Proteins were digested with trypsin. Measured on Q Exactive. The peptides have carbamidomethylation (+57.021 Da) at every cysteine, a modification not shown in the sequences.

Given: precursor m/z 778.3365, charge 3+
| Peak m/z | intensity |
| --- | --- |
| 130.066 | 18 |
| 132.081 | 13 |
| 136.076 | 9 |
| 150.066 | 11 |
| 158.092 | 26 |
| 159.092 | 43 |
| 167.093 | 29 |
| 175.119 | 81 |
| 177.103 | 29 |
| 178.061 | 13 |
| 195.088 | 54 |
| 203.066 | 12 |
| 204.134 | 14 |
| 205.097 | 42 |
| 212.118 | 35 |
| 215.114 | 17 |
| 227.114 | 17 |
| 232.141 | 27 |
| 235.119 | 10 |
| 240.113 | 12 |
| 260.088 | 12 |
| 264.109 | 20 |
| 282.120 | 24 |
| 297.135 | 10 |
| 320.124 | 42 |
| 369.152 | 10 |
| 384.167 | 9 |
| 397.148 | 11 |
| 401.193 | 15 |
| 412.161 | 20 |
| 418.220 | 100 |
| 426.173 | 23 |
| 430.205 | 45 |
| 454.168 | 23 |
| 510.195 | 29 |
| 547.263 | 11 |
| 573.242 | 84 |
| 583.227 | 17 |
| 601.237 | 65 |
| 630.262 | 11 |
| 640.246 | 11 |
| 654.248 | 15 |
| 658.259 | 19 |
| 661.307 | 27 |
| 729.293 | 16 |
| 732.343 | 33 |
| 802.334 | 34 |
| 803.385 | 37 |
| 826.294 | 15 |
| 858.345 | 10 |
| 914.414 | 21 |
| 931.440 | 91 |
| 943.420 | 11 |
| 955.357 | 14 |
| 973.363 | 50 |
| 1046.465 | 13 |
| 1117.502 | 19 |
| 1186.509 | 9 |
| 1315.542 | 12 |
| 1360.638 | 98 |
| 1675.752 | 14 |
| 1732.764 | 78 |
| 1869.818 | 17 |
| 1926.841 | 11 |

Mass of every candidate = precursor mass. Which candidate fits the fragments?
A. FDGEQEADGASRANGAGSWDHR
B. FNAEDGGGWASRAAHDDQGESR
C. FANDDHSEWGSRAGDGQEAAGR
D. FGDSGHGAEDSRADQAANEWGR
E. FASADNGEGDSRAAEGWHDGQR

Candidate D: FGDSGHGAEDSRADQAANEWGR. Counting the matched b and y ions gives 2 for A, 1 for B, 4 for C, 22 for D and 1 for E.

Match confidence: 99%
Marked peaks:
y_3: 418.220
y_12: 1360.638
y_8: 931.440
a_6: 573.242
y_1: 175.119
y_16: 1732.764
b_6: 601.237
internal-GH: 195.088
b_10: 973.363
internal-DSRA: 430.205
imm(W): 159.092
b_2: 205.097
b_3: 320.124
y_7: 803.385
y_6: 732.343
a_2: 177.103
internal-GH-CO: 167.093
y_5: 661.307
y_2: 232.141
y_1-NH3: 158.092
internal-SGH: 282.120
y_8-NH3: 914.414
internal-SGH-H2O: 264.109
b_7: 658.259
y_10: 1117.502
y_2-NH3: 215.114
b_6-H2O: 583.227
y_17: 1869.818
b_8: 729.293
y_3-NH3: 401.193
b_10-H2O: 955.357
y_15: 1675.752
y_9: 1046.465
internal-GDS: 260.088
internal-DS: 203.066
y_4: 547.263
a_7: 630.262
y_18: 1926.841
b_7-H2O: 640.246
internal-DSGH: 397.148
b_9: 858.345